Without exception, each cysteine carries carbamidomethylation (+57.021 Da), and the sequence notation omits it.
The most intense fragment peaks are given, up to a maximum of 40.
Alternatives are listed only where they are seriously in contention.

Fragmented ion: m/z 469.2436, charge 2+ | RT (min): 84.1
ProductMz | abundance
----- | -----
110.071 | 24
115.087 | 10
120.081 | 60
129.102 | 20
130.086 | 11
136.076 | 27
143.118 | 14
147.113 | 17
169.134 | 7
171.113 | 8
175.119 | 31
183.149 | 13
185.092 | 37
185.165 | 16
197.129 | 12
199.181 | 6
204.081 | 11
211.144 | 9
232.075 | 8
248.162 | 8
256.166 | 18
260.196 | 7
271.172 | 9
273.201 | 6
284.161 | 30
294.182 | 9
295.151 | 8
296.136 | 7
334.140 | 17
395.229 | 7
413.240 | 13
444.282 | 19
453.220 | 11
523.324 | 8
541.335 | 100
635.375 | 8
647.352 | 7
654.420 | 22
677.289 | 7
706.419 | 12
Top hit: ACAFDLLK
Confidence: 99%
Lower-ranked matches: none in contention
PTMs: only the fixed ones
Elemental formula: C42H68N10O12S
Theoretical neutral mass: 936.4739 Da
Mass error: -1.3 ppm
Species: Bombyx mori
Neutral mass: 936.473 Da
Order taken from the database: A1-C2, F4-L6
What each peak is: y1 +K = 147.113, y2 +L = 260.196, y5 +FDL = 635.375, y6 +A = 706.419, b2 +AC = 232.075, y1-H2O = 129.102, y1-NH3 = 130.086, a2 = 204.081, immonium F = 120.081

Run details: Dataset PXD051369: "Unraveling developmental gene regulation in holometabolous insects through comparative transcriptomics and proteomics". Material from Bombyx mori was analysed. The peptides result from digestion with trypsin. The mass spectrometer used was Orbitrap Exploris 480, with HCD as the fragmentation method.